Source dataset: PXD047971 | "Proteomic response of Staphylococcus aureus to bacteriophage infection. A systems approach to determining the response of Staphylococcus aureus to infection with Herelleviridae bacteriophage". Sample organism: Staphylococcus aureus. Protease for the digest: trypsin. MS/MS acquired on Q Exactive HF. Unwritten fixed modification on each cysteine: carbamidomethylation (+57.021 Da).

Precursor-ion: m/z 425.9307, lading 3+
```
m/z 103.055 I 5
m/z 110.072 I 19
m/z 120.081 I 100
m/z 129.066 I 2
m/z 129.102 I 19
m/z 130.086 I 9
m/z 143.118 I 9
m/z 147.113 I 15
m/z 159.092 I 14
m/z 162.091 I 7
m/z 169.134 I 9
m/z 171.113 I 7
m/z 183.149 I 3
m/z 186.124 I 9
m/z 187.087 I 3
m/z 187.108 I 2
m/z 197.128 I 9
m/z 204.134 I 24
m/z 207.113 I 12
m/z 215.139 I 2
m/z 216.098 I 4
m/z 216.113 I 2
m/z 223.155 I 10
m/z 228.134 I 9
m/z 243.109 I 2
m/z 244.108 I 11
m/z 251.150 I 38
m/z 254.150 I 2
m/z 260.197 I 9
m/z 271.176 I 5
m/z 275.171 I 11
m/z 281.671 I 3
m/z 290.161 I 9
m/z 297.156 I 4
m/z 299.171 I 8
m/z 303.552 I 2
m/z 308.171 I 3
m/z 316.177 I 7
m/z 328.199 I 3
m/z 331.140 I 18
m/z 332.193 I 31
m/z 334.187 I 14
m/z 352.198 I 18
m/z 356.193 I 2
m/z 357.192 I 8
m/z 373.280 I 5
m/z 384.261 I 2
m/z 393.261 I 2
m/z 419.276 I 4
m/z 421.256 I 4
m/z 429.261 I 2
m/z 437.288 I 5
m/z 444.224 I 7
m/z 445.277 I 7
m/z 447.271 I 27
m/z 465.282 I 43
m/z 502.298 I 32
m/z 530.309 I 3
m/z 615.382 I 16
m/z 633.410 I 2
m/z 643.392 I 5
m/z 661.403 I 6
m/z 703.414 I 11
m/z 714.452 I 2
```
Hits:
#1 HLTIPVIGIGAGK [near certain, 99%]
Formula: C59H102N16O15; Calculated mass: 1274.7711 Da; Error: -0.6 ppm; Matched intensity: 61%; Backbone bonds with an ion: 11 of 12; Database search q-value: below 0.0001; Precursor neutral mass: 1274.770 Da
Assignments: 110.072 = Imm-H, 129.066 = internal-GA, 129.102 = y1-H2O, 130.086 = y1-NH3, 143.118 = internal-IG-CO, 147.113 = y1, 169.134 = internal-PV-CO, 171.113 = internal-IG, 186.124 = y2-H2O, 187.108 = y2-NH3, 197.128 = internal-PV, 204.134 = y2, 215.139 = internal-LT, 223.155 = a2, 228.134 = internal-GIG, 251.150 = b2, 275.171 = y3, 281.671 = b5++, 299.171 = internal-GIGA, 332.193 = y4, 334.187 = b3-H2O, 352.198 = b3, 437.288 = a4, 445.277 = y5, 447.271 = b4-H2O, 465.282 = b4, 502.298 = y6, 615.382 = y7, 633.410 = a6, 643.392 = b6-H2O, 661.403 = b6, 714.452 = y8